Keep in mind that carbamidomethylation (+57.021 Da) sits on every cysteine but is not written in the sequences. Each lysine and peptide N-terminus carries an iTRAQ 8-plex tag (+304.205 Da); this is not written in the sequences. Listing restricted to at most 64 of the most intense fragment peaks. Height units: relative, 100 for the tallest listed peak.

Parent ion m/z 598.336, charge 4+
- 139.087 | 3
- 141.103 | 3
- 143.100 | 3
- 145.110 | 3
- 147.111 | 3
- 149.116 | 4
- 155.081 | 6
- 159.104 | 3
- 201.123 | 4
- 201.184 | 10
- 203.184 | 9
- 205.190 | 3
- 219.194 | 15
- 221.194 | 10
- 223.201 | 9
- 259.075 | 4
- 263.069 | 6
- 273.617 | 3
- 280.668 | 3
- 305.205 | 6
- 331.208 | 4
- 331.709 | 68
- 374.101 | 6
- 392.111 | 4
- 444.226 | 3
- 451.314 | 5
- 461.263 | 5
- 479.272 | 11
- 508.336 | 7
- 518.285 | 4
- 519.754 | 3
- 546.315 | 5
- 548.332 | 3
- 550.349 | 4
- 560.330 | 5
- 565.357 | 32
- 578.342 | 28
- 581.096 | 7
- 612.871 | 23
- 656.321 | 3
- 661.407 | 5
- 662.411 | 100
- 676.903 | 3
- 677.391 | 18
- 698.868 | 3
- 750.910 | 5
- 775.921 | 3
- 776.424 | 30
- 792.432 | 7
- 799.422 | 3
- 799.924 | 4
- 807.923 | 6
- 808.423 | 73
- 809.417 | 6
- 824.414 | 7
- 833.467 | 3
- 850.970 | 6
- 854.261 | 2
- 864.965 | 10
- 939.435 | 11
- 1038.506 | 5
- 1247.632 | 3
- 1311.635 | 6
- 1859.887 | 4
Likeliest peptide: SSVVDKEM(+15.99)DIPGGK
ID confidence: 99%
Modifications: oxidation on M8
Elemental formula: C82[13C]21H176N25[15N]3O33S
Explained intensity: 65%
Stretches of unproven order: S1-S2, V4-D5, E7-M8
Peak identities:
- 139.087 | 3 ?
- 141.103 | 3 ?
- 143.100 | 3 ?
- 145.110 | 3 ?
- 147.111 | 3 ?
- 149.116 | 4 ?
- 155.081 | 6 PG internal
- 159.104 | 3 ?
- 201.123 | 4 ?
- 201.184 | 10 ?
- 203.184 | 9 ?
- 205.190 | 3 ?
- 219.194 | 15 ?
- 221.194 | 10 ?
- 223.201 | 9 ?
- 259.075 | 4 ?
- 263.069 | 6 M(+15.99)D internal
- 273.617 | 3 ?
- 280.668 | 3 ?
- 305.205 | 6 whole tag
- 331.208 | 4 ?
- 331.709 | 68 y(4)++
- 374.101 | 6 EM(+15.99)D-H2O internal
- 392.111 | 4 EM(+15.99)D internal
- 444.226 | 3 ?
- 451.314 | 5 y(1)+
- 461.263 | 5 b(2)-H2O+
- 479.272 | 11 b(2)+
- 508.336 | 7 y(2)+
- 518.285 | 4 ?
- 519.754 | 3 ?
- 546.315 | 5 ?
- 548.332 | 3 y(3)-NH3+
- 550.349 | 4 a(3)+
- 560.330 | 5 b(3)-H2O+
- 565.357 | 32 y(3)+
- 578.342 | 28 b(3)+
- 581.096 | 7 ?
- 612.871 | 23 b(6)++
- 656.321 | 3 ?
- 661.407 | 5 ?
- 662.411 | 100 y(4)+
- 676.903 | 3 ?
- 677.391 | 18 ?
- 698.868 | 3 ?
- 750.910 | 5 b(8)++
- 775.921 | 3 ?
- 776.424 | 30 ?
- 792.432 | 7 b(5)+
- 799.422 | 3 b(9)-H2O++
- 799.924 | 4 b(9)-H2O++ iso1
- 807.923 | 6 ?
- 808.423 | 73 b(9)++
- 809.417 | 6 ?
- 824.414 | 7 DKEM(+15.99) internal
- 833.467 | 3 ?
- 850.970 | 6 ?
- 854.261 | 2 ?
- 864.965 | 10 b(10)++
- 939.435 | 11 ?
- 1038.506 | 5 ?
- 1247.632 | 3 ?
- 1311.635 | 6 ?
- 1859.887 | 4 ?

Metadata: Organism of origin: Phaeodactylum tricornutum. The sample: material: cells; fraction: fraction 1. Acquisition instrument: LTQ Orbitrap Velos.